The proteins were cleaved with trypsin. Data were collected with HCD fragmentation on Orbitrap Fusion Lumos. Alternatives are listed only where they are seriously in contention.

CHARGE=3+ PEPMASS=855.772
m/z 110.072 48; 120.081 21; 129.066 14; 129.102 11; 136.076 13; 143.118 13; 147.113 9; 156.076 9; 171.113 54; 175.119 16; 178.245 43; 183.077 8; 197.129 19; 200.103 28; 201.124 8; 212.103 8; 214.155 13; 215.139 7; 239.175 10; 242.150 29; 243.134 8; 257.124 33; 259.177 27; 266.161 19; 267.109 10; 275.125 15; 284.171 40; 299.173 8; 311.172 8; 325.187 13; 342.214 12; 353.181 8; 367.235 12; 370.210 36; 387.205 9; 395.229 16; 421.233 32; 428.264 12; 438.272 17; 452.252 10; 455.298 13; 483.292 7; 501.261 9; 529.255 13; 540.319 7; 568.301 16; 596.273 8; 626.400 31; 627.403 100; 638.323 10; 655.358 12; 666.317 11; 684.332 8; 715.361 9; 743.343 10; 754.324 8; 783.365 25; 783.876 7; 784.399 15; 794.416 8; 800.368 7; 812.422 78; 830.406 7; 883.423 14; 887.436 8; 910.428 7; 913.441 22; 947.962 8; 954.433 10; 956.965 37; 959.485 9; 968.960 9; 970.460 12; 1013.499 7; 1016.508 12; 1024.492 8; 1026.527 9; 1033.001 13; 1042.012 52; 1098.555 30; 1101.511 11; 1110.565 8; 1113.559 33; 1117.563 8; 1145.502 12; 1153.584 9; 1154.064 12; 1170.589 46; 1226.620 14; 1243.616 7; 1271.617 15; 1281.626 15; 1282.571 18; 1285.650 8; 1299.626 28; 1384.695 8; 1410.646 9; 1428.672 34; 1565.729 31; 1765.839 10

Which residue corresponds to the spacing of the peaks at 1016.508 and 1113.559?
The interval measures 97.051 and matches proline (P), residue mass 97.053.

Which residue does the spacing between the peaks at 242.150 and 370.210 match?
For a gap of 128.060, the match is glutamine (Q), with residue mass 128.059.

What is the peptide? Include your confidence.
LGAQLGIFSLHEEGPGFPFFHHK
Probability: 99%

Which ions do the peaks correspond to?
110.072 -> H immonium | 120.081 -> F immonium | 129.066 -> internal GA | 129.102 -> y1-H2O | 143.118 -> a2 | 147.113 -> y1 | 171.113 -> b2 | 200.103 -> internal AQ | 201.124 -> internal SL | 212.103 -> internal GPG | 214.155 -> a3 | 242.150 -> b3 | 257.124 -> internal GAQ | 266.161 -> y2-H2O | 267.109 -> internal HE | 275.125 -> internal HH | 284.171 -> y2 | 299.173 -> internal QLG | 342.214 -> a4 | 353.181 -> b4-NH3 | 370.210 -> b4 | 421.233 -> y3 | 455.298 -> a5 | 483.292 -> b5 | 529.255 -> internal PFFH | 540.319 -> b6 | 568.301 -> y4 | 666.317 -> internal PFFHH | 715.361 -> y5 | 783.365 -> y13^2 | 812.422 -> y6 | 883.423 -> y15^2 | 947.962 -> y16-H2O^2 | 956.965 -> y16^2 | 959.485 -> y7 | 1013.499 -> y17^2 | 1016.508 -> y8 | 1033.001 -> y18-H2O^2 | 1042.012 -> y18^2 | 1098.555 -> y19^2 | 1113.559 -> y9 | 1153.584 -> y20-H2O^2 | 1154.064 -> y20-NH3^2 | 1170.589 -> y10 | 1226.620 -> y22^2 | 1281.626 -> y11-H2O | 1299.626 -> y11 | 1410.646 -> y12-H2O | 1428.672 -> y12 | 1565.729 -> y13 | 1765.839 -> y15

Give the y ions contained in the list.
y1, y2, y3, y4, y5, y6, y7, y8, y9, y10, y11, y12, y13, y15, y16, y17, y18, y19 and y22.

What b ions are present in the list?
b2, b3, b4, b5 and b6.